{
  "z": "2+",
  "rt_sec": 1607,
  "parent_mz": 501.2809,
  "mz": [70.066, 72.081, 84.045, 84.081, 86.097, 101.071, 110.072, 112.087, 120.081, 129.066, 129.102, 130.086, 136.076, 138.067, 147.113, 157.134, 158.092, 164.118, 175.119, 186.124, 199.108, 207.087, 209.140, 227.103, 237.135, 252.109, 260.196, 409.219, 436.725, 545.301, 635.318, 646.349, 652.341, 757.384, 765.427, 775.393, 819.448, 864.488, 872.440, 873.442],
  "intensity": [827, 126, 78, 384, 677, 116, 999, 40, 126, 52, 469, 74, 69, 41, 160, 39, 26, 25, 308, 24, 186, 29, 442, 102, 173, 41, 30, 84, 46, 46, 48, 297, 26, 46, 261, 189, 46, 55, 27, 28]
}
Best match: HVLKDFSR
P(correct): 99%
Mods: none | Chemical formula: C45H72N14O12 | Precursor error: +1.8 ppm | Share of listed intensity explained: 55% | Bond coverage: 5 of 7 | Residues the ladder does not order: K4-D5, F6-S7
Assigned peaks: immonium H = 110.07 | immonium L/I = 86.10 | a2 = 209.14 | immonium K-NH3 = 84.08 | y1 = 175.12 | y6 = 765.43 | b2 = 237.14 | immonium F = 120.08 | immonium V = 72.08 | y3 = 409.22 | y7 = 864.49 | y5-NH3 = 635.32 | immonium R-NH3 = 112.09 | y5 = 652.34 | y1-NH3 = 158.09

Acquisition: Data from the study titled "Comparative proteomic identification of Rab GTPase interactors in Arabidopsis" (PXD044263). The sample was obtained from Arabidopsis thaliana. Sample conditions: strain: Col-0; material: roots; treatment: naphthyl acetic acid; dose: 5 µM; time: 3 days after treatment (17 days growth); medium: 0.3x Murashige and Skoog, 1% sucrose, liquid; extract: anti-GFP co-immunoprecipitation of crosslinked microsomes. The protein sample was treated with trypsin for digestion. For these measurements the instrument was Q Exactive.